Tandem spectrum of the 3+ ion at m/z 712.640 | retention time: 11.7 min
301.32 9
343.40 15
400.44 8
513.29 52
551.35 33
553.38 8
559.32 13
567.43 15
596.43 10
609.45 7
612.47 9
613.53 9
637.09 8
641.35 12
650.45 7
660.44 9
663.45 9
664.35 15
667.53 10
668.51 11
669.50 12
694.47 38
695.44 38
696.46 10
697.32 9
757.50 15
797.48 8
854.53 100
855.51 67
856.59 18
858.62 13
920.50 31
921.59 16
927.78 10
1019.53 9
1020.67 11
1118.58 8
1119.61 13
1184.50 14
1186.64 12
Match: [+144.1021]-RPDHSGGS[+79.9663]PS[+79.9663]PPTSEPAR 80%; [+144.1021]-RPDHS[+79.9663]GGSPS[+79.9663]PPTSEPAR 20%
Positional isomers that this scan does not fully resolve.
Source protein: Smad nuclear-interacting protein 1 (SNIP1, Q8TAD8) | Residues: 45-62 | Protein's organism: Homo sapiens | Measured neutral mass: 2134.898 Da
Labelled peaks (best match):
301.32 b1
343.40 y3
513.29 b3
559.32 y5
641.35 b11-H3PO4(2+)
650.45 b4
660.44 y6
757.50 y7
854.53 y8
855.51 y8 13C
920.50 b8-H3PO4
921.59 b8-H3PO4 13C
1020.67 y10-H3PO4
1118.58 y10
1184.50 b10-H3PO4

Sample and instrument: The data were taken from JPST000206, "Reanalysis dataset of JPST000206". The sample was taken from Homo sapiens. IMAC phosphopeptide enrichment, iTRAQ labelling (metastatic 116/117, parent 114/115), SCX fractionation, reversed-phase LC-MS/MS on LTQ Orbitrap Velos with HCD or CID fragmentation. Cleaved with trypsin. Mass spectrometer used: LTQ Orbitrap Velos. Fragments were measured at unit resolution, so match them within 0.5 m/z.